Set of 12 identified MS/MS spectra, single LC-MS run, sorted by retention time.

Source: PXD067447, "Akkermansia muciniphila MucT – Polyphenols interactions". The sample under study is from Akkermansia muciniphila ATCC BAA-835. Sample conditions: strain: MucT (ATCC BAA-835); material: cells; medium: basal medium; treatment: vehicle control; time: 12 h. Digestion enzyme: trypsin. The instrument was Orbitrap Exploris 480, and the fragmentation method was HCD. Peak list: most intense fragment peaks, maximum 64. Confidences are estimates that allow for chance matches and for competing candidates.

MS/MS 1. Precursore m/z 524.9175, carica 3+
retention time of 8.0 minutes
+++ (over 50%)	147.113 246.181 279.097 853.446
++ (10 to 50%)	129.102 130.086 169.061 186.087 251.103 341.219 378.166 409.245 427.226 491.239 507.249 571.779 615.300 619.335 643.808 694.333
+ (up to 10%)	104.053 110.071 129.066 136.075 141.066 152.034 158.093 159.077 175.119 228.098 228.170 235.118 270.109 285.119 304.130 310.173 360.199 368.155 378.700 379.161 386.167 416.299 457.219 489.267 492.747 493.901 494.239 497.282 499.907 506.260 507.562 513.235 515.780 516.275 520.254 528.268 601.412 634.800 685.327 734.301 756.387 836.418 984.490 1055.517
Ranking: {"GQTGSSAMPHKMNAR": 0.99}
Explained intensity: 36% | Backbone bonds with an ion: 12 of 14 | Protein match: Adenylosuccinate lyase (Amuc_1941, B2UNN8)
Fragment annotation:
104.053,imm M
110.071,imm H
158.093,a2
169.061,b2-NH3
175.119,y1
186.087,b2
270.109,b3-NH3
310.173,y5++
360.199,y3
378.700,y6++
427.226,y7++
491.239,y4
492.747,y8++
528.268,y9++
571.779,y10++
615.300,y11++
619.335,y5
634.800,y12-H2O++
643.808,y12++
685.327,y13-H2O++
694.333,y13++
756.387,y6
836.418,y7-NH3
853.446,y7
984.490,y8
1055.517,y9

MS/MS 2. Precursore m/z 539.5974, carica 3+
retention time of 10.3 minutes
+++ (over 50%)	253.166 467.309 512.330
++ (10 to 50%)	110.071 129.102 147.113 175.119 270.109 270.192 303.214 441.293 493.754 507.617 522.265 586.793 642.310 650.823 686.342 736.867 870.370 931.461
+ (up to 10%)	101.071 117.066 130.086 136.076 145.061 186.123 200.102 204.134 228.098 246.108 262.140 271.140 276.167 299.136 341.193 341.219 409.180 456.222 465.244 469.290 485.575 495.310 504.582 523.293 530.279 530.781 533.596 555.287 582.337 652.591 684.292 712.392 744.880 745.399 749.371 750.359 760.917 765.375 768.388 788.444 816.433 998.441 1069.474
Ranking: {"SGTAQWGPEREDKR": 0.99}
Explained intensity: 29% | Backbone bonds with an ion: 9 of 13 | Protein match: Peptidoglycan glycosyltransferase (Amuc_0514, B2UNY2)
Fragment annotation:
101.071,imm Q
117.066,a2
145.061,b2
175.119,y1
228.098,b3-H2O
246.108,b3
299.136,b4-H2O
303.214,y2
465.244,y7++
493.754,y8++
533.596,prec-H2O+++
586.793,y9++
642.310,y10-NH3++
650.823,y10++
686.342,y11++
736.867,y12++
765.375,y13++

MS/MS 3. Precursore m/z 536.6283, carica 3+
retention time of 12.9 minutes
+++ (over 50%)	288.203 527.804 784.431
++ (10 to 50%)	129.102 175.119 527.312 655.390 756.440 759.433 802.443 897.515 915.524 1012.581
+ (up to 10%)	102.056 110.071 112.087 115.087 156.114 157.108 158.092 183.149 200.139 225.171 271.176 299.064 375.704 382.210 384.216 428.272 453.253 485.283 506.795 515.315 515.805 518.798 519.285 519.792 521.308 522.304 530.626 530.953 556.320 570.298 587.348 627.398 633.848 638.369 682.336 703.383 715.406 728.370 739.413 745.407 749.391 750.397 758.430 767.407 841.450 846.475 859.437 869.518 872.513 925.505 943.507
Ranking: {"NARLDSAIPGRQPGR": 0.90}
Explained intensity: 16% | Backbone bonds with an ion: 5 of 14 | Protein match: 2-alkenal reductase (Amuc_0669, B2UPX1)
Fragment annotation:
112.087,imm R-NH3
157.108,y1-H2O
158.092,a2
175.119,y1
375.704,y7-NH3++
384.216,y7++
519.792,y10++
530.626,prec-H2O+++
530.953,prec-NH3+++
570.298,b5
633.848,y12++
703.383,y13-NH3++
728.370,b7
750.397,y7-NH3
841.450,b8

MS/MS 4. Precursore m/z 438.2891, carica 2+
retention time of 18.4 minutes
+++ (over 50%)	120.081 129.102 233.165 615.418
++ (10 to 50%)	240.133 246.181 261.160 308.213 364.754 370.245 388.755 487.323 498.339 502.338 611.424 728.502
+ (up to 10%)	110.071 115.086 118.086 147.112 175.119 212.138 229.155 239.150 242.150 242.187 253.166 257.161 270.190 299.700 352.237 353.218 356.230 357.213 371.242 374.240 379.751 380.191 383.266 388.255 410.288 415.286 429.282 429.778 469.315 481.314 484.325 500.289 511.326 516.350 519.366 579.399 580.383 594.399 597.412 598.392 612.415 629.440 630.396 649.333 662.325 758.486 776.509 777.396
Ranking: {"FIKLQKV": 0.99}
Explained intensity: 71% | Backbone bonds with an ion: 6 of 6 | Protein match: tRNA (guanine-N(7)-)-methyltransferase (trmB, B2UMR3)
Fragment annotation:
118.086,y1
120.081,imm F
229.155,y2-NH3
233.165,a2
242.150,internal-LQ
242.187,internal-IK
246.181,y2
257.161,internal-QK
261.160,b2
299.700,y5-NH3++
308.213,y5++
356.230,y3-H2O
357.213,y3-NH3
364.754,y6++
370.245,internal-KLQ
371.242,b3-H2O
374.240,y3
379.751,b6++
429.282,prec-H2O++
429.778,prec-NH3++
469.315,y4-H2O
484.325,b4-H2O
487.323,y4
498.339,internal-KLQK
502.338,b4
598.392,y5-NH3
615.418,y5
630.396,b5
728.502,y6
758.486,b6

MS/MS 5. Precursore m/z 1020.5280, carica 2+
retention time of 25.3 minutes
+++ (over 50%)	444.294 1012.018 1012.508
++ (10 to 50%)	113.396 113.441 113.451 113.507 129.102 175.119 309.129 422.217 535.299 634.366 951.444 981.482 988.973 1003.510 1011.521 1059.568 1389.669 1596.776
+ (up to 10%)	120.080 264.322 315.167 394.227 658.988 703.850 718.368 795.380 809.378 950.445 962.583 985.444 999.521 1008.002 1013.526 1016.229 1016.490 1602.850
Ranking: {"GNHIIVPGRDMQYDGVLR": 0.90}
Explained intensity: 51% | Backbone bonds with an ion: 7 of 17 | Protein match: Uncharacterized protein (Amuc_0138, B2ULT8)
Fragment annotation:
175.119,y1
309.129,b3
422.217,b4
444.294,y4
535.299,b5
634.366,b6
703.850,y12++
981.482,y8
1011.521,prec-H2O++
1012.018,prec-NH3++
1059.568,b10
1389.669,y12-NH3
1596.776,b14

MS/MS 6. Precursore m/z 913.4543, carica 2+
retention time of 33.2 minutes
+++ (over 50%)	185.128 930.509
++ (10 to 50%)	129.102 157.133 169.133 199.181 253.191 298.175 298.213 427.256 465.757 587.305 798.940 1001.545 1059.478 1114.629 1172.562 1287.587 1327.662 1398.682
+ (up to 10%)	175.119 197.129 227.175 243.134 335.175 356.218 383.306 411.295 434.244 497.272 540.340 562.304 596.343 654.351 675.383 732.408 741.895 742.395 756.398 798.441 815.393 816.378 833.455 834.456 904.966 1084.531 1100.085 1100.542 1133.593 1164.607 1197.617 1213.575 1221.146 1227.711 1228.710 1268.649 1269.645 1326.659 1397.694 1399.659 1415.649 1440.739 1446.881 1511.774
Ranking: {"PVTLQDLGWNDHFQR": 0.99}
Explained intensity: 15% | Backbone bonds with an ion: 9 of 14 | Protein match: Small ribosomal subunit biogenesis GTPase RsgA (rsgA, B2UNU0)
Fragment annotation:
169.133,a2
175.119,y1
197.129,b2
298.175,b3
587.305,y4
654.351,b6
815.393,y13++
816.378,y6
1059.478,y8
1172.562,y9
1287.587,y10
1415.649,y11
Likely co-fragmented peptide: IALIEYKDGEKSYILAPTGLQVGMK (3+, m/z 913.17): b2 185.128, b3 298.213, y3 335.175, b4 411.295, y4 434.244, b5 540.340, y5 562.304, y6 675.383, y7 732.408, y8 833.455, y9 930.509, y10 1001.545, y11 1114.629, y12 1227.711

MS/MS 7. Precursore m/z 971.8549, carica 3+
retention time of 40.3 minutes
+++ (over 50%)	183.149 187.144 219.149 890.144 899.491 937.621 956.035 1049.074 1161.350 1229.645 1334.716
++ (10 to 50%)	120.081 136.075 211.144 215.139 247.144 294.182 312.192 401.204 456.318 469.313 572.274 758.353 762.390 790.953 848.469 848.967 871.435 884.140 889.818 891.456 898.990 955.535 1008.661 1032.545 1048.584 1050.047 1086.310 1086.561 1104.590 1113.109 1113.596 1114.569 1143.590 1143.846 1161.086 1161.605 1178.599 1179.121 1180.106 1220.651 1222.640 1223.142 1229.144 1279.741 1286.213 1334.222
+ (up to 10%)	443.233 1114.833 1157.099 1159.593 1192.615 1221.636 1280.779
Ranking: {"FVPITMEWLTDGEDTGLAPGKKAPVLK": 0.90}
Explained intensity: 36% | Backbone bonds with an ion: 12 of 26 | Protein match: exo-alpha-sialidase (Amuc_0625, B2UPI5)
Fragment annotation:
120.081,imm F
219.149,a2
247.144,b2
294.182,internal-PIT-H2O
312.192,internal-PIT
443.233,internal-PITM
456.318,y4
469.313,y9++
572.274,internal-PITME
758.353,internal-PITMEW
790.953,y16++
848.469,y17++
848.967,y17++ 13C
898.990,y18++
899.491,y18++ 13C
937.621,y9
955.535,y19++
956.035,y19++ 13C
1008.661,y10
1048.584,y20++
1104.590,y21-NH3++
1113.109,y21++
1178.599,y22++
1229.144,y23++
1334.222,y25++

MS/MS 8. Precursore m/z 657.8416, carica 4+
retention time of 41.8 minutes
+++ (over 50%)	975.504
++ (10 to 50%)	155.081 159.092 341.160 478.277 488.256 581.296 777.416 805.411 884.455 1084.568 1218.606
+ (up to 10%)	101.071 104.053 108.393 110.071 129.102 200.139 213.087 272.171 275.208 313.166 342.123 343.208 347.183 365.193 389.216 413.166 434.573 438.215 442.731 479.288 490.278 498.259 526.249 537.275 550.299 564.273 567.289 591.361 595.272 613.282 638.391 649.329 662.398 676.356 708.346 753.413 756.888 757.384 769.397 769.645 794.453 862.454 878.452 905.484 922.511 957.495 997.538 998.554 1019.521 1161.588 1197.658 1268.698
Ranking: {"NIHILADQNPDEALSIMDSYLKK": 0.99}
Explained intensity: 36% | Backbone bonds with an ion: 16 of 22 | Protein match: Thioredoxin domain-containing protein (Amuc_1484, B2UL33)
Fragment annotation:
101.071,imm Q
104.053,imm M
110.071,imm H
129.102,y1-H2O
200.139,a2
275.208,y2
347.183,b3-H2O
365.193,b3
389.216,b7++
413.166,internal-PDEA
442.731,y7++
478.277,b4
526.249,internal-PDEAL
537.275,y14+++
591.361,b5
613.282,internal-PDEALS
638.391,y5
662.398,b6
753.413,y6
756.888,y13++
757.384,y13++ 13C
805.411,y14++
884.455,y7
905.484,b8
997.538,y8
1019.521,b9
1084.568,y9
1197.658,y10
1268.698,y11

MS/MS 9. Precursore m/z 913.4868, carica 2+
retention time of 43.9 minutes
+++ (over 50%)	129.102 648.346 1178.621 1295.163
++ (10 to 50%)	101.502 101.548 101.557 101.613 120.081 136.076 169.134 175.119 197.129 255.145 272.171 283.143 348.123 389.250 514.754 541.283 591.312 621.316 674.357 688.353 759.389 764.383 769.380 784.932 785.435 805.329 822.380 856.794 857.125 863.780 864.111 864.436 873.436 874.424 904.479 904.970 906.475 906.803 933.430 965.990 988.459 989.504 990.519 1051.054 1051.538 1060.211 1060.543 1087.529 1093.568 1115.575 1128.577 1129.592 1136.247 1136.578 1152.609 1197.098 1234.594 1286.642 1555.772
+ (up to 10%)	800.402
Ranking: {"GAELFRYLLDGYGVPR": 0.90}
Explained intensity: 28% | Backbone bonds with an ion: 5 of 15 | Protein match: L-glutamate gamma-semialdehyde dehydrogenase (Amuc_2066, B2UPA5)
Fragment annotation:
120.081,imm F
136.076,imm Y
175.119,y1
255.145,y2-NH3
272.171,y2
648.346,y6
674.357,b6
769.380,b14-NH3++
784.932,y13++
785.435,y13++ 13C
904.479,prec-H2O++
904.970,prec-NH3++
1152.609,y10
1178.621,b10
Likely co-fragmented peptide: FYPGEKKNDPEFAKSLLGNATLFVNDAFGTAHR (4+, m/z 914.46): y5 541.283, y6 688.353, y7 759.389, y9 988.459, y10 1087.529, y11 1234.594

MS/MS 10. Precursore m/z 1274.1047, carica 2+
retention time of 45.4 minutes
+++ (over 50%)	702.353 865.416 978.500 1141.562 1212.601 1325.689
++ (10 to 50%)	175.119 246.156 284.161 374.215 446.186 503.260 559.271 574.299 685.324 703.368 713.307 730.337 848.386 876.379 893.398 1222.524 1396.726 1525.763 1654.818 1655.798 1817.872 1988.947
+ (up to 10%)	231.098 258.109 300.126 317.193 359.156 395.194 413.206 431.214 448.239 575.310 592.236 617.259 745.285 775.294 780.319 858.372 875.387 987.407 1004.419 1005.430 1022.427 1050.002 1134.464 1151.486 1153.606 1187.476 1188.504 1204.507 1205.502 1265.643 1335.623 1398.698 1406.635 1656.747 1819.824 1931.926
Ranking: {"ISTEQGNYEEALAYLYQAEGAAR": 0.99}
Explained intensity: 84% | Backbone bonds with an ion: 19 of 22 | Protein match: Tetratricopeptide TPR_2 repeat protein (Amuc_1716, B2UMH8)
Fragment annotation:
175.119,y1
231.098,internal-TE
246.156,y2
258.109,internal-EQ
284.161,b3-H2O
317.193,y3
359.156,internal-TEQ
374.215,y4
413.206,b4-H2O
431.214,b4
446.186,internal-STEQ
503.260,y5
559.271,b5
574.299,y6
685.324,y7-NH3
702.353,y7
713.307,b7-NH3
730.337,b7
848.386,y8-NH3
865.416,y8
875.387,b8-H2O
876.379,b8-NH3
893.398,b8
978.500,y9
1050.002,y19-H2O++
1134.464,b10-NH3
1141.562,y10
1151.486,b10
1204.507,b11-H2O
1205.502,b11-NH3
1212.601,y11
1222.524,b11
1325.689,y12
1396.726,y13
1406.635,b13
1525.763,y14
1654.818,y15
1817.872,y16
1931.926,y17
1988.947,y18

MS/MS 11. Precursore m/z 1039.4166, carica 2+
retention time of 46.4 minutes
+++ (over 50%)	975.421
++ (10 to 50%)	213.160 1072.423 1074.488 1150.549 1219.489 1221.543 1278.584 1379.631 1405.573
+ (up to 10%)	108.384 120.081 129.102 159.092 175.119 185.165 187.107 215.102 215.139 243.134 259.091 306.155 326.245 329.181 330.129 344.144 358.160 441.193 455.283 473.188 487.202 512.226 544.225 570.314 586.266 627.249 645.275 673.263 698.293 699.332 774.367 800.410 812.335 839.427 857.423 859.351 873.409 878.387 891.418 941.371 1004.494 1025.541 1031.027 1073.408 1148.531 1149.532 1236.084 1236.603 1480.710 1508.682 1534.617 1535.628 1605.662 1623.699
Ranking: {"DVEEAEWFMENADAYCR": 0.99}
Explained intensity: 35% | Backbone bonds with an ion: 14 of 16 | Protein match: Class II aldolase/adducin family protein (Amuc_1829, B2UN36)
Fragment annotation:
120.081,imm F
159.092,imm W
175.119,y1
187.107,a2
215.102,b2
330.129,internal-EEA
344.144,b3
358.160,internal-VEE
441.193,y3
473.188,b4
512.226,y4
544.225,b5
627.249,y5
645.275,a6
673.263,b6
698.293,y6
812.335,y7
859.351,b7
941.371,y8
1072.423,y9
1219.489,y10
1405.573,y11
1534.617,y12
1535.628,y12 13C
1605.662,y13

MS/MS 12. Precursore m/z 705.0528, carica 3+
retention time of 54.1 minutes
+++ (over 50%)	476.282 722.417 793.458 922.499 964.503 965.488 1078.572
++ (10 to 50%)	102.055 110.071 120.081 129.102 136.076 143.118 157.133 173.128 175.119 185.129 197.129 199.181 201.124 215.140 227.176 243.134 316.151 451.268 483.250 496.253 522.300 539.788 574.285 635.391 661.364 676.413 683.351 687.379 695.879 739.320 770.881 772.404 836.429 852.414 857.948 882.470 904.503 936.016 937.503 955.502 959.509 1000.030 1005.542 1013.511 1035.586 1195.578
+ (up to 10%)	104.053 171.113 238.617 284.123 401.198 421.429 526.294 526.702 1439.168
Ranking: {"ILPHNFNELIEASIAYLR": 0.99}
Explained intensity: 58% | Backbone bonds with an ion: 10 of 17 | Protein match: DNA topoisomerase (ATP-hydrolyzing) (Amuc_0128, B2ULS8)
Fragment annotation:
102.055,imm E
110.071,imm H
120.081,imm F
136.076,imm Y
157.133,internal-IA-CO
173.128,internal-SI-CO
175.119,y1
185.129,internal-IA
199.181,a2
201.124,internal-SI
215.140,internal-EL-CO
227.176,b2
243.134,internal-EL
451.268,y3
483.250,b8++
522.300,y4
539.788,b9++
635.391,y5
687.379,y12-H2O++
722.417,y6
739.320,internal-PHNFNE
793.458,y7
922.499,y8
965.488,b8
1035.586,y9
1078.572,b9